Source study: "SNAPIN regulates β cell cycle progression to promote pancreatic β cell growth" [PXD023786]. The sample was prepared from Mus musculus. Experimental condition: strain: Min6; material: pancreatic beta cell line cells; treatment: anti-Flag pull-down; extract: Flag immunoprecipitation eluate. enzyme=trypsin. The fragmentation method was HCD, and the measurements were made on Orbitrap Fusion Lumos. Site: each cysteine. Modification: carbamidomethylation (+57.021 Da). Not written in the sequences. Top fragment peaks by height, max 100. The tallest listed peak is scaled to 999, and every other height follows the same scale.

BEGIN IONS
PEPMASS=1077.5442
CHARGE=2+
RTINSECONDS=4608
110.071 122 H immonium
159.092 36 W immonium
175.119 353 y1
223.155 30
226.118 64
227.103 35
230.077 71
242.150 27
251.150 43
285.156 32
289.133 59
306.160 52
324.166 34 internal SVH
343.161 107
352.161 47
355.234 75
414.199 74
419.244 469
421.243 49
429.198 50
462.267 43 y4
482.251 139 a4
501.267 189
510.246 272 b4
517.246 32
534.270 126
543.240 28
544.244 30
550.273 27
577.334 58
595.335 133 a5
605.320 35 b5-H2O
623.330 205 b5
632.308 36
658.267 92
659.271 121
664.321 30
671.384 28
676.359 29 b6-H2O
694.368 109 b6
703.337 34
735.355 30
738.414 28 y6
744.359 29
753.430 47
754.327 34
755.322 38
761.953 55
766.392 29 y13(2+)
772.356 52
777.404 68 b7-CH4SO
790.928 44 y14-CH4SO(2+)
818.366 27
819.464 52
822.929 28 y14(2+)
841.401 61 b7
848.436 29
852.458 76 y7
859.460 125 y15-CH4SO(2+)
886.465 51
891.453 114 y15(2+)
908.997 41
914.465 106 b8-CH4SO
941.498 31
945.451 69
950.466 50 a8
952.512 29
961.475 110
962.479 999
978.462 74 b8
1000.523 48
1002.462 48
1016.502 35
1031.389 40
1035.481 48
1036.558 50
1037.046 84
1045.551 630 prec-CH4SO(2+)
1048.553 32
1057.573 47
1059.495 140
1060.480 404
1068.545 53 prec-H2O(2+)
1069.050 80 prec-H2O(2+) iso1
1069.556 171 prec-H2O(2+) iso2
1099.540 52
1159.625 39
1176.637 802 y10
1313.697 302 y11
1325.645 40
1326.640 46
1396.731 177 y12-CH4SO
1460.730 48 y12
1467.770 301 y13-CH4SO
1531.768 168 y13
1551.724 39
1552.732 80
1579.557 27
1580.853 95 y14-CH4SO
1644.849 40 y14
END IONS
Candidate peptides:
#1 WSVHIAM[Oxidation]HPQVNIYSVTR	almost certain, 99%
Formula: C97H148N28O26S | Mass error: -4.7 ppm | Explained intensity: 50% | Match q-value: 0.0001 | Taxon: Mus musculus | Precursor neutral mass: 2153.074 Da